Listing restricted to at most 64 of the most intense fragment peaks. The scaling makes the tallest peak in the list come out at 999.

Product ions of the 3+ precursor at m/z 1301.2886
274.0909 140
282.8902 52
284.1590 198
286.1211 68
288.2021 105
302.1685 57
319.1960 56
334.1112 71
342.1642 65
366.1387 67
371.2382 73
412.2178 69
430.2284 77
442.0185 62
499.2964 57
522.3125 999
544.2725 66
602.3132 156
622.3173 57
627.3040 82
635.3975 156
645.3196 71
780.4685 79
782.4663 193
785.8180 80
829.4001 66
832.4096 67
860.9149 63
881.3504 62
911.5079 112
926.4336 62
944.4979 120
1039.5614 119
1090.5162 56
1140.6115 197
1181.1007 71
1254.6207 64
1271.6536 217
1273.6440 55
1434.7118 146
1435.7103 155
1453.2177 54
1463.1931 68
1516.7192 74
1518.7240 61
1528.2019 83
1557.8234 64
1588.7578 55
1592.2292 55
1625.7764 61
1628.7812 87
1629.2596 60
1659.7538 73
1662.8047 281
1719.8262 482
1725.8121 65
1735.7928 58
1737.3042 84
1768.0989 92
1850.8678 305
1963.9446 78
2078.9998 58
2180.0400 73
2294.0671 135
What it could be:
* STLQETTAEGM[+15.9949]QTTLNTNLMGPMYMTQEFLPHLR picked at isotope +1 (probable)
Modified residues: oxidation on M11
Formula: C166H266N44O56S4
Calculated monoisotopic mass: 3899.8202 Da
Matched intensity: 57%
Bonds covered: 16 of 33
Measured neutral mass: 3900.844 Da (M+1 peak)
Stretches of unproven order: S1-L3, E5-A8, E9-N18, P22-M23, P31-H32, L33-R34
Assignments:
284.1590  b3-H2O+
286.1211  MGP internal
288.2021  y2+
302.1685  b3+
412.2178  b4-H2O+
430.2284  b4+
522.3125  y4+
635.3975  y5+
782.4663  y6+
832.4096  b8+
911.5079  y7+
1039.5614  y8+
1140.6115  y9+
1254.6207  y10-NH3+
1271.6536  y10+
1434.7118  y11+
1435.7103  y11+ isotope
1662.8047  y13+
1719.8262  y14+
1850.8678  y15+
1963.9446  y16+

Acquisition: Biological source: Sparus aurata. Experimental condition: material: skin mucus; treatment: hypoxia. Enzyme: trypsin. Measured on Q Exactive.